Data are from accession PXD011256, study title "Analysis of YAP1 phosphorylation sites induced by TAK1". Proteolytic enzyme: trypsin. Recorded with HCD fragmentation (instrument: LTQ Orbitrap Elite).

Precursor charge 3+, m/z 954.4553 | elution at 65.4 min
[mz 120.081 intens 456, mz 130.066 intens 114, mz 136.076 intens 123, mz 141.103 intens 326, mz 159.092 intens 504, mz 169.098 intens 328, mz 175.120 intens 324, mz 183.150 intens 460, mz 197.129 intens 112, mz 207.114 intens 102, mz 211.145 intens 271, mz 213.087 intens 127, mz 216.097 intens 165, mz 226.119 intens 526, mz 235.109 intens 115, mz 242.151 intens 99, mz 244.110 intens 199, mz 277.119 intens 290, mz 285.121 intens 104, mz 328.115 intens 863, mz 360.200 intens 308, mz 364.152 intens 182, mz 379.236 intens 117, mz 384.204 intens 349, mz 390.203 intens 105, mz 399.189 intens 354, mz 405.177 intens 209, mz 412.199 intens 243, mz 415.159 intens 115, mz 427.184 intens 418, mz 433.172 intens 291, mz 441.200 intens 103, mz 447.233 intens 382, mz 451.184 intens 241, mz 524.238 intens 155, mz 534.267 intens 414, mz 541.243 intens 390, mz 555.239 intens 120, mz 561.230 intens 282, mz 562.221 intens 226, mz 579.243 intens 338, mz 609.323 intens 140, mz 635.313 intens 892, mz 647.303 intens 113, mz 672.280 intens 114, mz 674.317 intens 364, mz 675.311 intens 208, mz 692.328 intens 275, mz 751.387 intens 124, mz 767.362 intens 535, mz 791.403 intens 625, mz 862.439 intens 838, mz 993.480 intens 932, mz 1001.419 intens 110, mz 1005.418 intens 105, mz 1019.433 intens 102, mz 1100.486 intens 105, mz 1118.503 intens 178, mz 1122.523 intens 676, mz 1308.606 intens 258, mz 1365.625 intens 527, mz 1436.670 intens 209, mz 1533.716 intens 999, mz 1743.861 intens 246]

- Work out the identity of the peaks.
  175.120,y(1) +R
360.200,y(3) +GQ
447.233,y(4) +S
534.267,y(5) +S
635.313,y(6) +T
791.403,y(7) +K[Formyl]
862.439,y(8) +A
993.480,y(9) +M
1122.523,y(10) +E
1308.606,y(11) +W
1365.625,y(12) +G
1436.670,y(13) +A
1533.716,y(14) +P
767.362,y(14)++
1743.861,y(16) +PL
216.097,b(2) +QS
579.243,b(5) +SFE
692.328,b(6) +I
1019.433,b(9) +PDD
1118.503,b(10) +V
285.121,b(3)-H2O
433.172,b(4)-NH3
561.230,b(5)-H2O
562.221,b(5)-NH3
674.317,b(6)-H2O
1001.419,b(9)-H2O
1100.486,b(10)-H2O
141.103,internal PA-CO
169.098,internal PA
183.150,internal IP-CO
197.129,internal VP
207.114,internal SF-CO
211.145,internal IP
213.087,internal PD
226.119,internal PAG
235.109,internal SF
244.110,internal GW
277.119,internal FE
328.115,internal PDD
364.152,internal SFE
379.236,internal PLPA
390.203,internal FEI
412.199,internal PAGW
427.184,internal PDDV
441.200,internal IPDD
451.184,internal SSFE
524.238,internal PDDVP
541.243,internal PAGWE
672.280,internal PAGWEM
120.081,F immonium
159.092,W immonium

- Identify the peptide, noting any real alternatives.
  {"QSSFEIPDDVPLPAGWEMAK[Formyl]TSSGQR": "good"}

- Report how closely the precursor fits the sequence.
  The error is +3.6 ppm relative to the theoretical m/z of 954.4519.